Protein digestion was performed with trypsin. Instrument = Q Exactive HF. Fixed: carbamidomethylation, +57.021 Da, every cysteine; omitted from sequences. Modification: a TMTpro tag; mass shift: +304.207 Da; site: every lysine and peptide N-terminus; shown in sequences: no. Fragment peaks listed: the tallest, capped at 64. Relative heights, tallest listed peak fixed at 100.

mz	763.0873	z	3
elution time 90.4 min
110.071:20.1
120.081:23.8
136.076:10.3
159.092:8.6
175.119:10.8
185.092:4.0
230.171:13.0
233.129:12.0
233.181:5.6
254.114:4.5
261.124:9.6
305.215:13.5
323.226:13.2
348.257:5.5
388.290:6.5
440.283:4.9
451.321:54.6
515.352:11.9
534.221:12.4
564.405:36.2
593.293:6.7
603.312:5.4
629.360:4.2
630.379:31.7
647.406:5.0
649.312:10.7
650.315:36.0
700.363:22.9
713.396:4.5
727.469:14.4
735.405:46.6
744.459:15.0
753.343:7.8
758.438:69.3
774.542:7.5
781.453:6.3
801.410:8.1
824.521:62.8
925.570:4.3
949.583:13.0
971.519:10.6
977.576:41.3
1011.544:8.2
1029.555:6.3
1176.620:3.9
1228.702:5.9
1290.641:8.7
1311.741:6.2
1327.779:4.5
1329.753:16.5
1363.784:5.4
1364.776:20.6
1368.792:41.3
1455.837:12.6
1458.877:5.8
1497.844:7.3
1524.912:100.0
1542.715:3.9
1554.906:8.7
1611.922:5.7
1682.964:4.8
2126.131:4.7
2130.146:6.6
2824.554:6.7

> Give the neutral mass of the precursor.
Multiplying (m/z − 1.00728) by 3 gives a neutral mass of 2286.240 Da.

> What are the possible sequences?
PLDQPSSFDATPYIK, 99%

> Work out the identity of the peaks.
451.321 y1
564.405 y2
727.469 y3
824.521 y4
925.570 y5
515.352 b2
630.379 b3
758.438 b4
1029.555 b7
1176.620 b8
1011.544 b7-H2O
534.221 int(PSSFD)
120.081 F immonium
136.076 Y immonium
305.215 whole tag

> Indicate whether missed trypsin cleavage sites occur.
Zero.

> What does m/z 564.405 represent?
The annotation at m/z 564.405 is y2, which stands for the last 2 residues (IK), charge 1+.